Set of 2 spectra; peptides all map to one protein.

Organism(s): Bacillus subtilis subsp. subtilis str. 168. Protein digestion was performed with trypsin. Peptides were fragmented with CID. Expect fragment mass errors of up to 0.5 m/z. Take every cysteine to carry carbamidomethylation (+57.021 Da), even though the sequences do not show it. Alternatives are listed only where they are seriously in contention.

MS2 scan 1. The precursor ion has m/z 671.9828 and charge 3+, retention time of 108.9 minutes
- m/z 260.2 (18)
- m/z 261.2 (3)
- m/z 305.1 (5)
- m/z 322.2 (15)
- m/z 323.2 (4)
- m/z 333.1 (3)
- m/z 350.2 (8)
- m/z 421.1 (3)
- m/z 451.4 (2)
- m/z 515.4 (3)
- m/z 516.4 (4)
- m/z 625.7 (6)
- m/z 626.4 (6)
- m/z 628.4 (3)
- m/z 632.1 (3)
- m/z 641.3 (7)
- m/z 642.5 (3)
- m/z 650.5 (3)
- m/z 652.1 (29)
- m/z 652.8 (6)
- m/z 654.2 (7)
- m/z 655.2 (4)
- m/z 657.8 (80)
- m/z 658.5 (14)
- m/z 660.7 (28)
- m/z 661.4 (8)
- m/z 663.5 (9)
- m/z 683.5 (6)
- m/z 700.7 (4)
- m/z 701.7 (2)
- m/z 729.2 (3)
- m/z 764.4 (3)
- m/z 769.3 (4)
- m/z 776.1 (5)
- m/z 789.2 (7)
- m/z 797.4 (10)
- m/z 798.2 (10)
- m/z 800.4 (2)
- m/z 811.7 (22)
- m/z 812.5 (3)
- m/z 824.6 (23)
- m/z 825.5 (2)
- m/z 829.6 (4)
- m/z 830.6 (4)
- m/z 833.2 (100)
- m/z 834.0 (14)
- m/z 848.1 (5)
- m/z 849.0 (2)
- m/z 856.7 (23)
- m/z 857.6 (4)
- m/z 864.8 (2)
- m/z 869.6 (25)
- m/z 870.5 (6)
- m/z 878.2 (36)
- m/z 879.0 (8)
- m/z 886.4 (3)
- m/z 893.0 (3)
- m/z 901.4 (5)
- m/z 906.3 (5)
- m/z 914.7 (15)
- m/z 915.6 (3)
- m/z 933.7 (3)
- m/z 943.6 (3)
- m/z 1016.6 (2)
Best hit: WYAGK[Carbamyl]DYADFLHEDLK
Certainty: fairly high
Interpreted peaks: 260.2 y2 | 322.2 a2 | 350.2 b2 | 421.1 b3 | 641.3 y5 | 683.5 y11++ | 764.4 b6 | 797.4 y13++ | 833.2 y14++ | 878.2 b14++ | 901.4 y7 | 914.7 y15++ | 1016.6 y8

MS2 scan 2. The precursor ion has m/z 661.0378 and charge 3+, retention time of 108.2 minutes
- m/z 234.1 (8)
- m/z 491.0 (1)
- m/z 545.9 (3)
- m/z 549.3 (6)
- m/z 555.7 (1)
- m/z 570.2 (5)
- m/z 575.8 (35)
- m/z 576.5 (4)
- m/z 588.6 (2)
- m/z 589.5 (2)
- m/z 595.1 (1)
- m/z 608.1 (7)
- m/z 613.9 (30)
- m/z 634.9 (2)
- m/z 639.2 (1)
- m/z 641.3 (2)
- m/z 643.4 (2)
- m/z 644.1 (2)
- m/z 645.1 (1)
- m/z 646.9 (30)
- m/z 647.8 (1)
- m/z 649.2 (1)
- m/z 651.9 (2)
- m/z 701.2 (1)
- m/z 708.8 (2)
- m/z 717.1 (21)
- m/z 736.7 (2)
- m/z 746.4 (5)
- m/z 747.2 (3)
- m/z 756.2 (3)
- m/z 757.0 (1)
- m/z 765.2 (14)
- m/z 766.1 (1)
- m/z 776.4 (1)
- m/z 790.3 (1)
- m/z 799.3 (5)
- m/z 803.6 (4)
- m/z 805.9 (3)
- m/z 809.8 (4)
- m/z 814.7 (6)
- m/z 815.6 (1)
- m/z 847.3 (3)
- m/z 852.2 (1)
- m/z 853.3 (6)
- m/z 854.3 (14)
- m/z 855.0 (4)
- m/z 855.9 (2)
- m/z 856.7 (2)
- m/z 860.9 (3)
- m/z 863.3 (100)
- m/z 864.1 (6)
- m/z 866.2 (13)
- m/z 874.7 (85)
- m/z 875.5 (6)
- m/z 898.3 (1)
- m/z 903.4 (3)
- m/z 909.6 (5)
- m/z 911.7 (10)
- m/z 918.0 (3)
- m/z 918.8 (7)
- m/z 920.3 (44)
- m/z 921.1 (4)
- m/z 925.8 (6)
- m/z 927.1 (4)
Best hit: [Carbamyl]-VNPVGLRIGVIRDWESK
Certainty: fairly high
Interpreted peaks: 234.1 y2 | 549.3 y4 | 575.8 y15+++ | 613.9 y16+++ | 717.1 b13++ | 765.2 y13++ | 814.7 y14++ | 854.3 y15-H2O++ | 863.3 y15++ | 874.7 b15++ | 918.0 b16++ | 920.3 y16++

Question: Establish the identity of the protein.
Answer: Small ribosomal subunit protein uS3 (rpsC, P21465).

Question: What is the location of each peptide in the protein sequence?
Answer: VNPVGLRIGVIRDWESK (5-21), WYAGKDYADFLHEDLK (22-37).

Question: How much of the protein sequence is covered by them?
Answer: Coverage 15% (33/218 residues).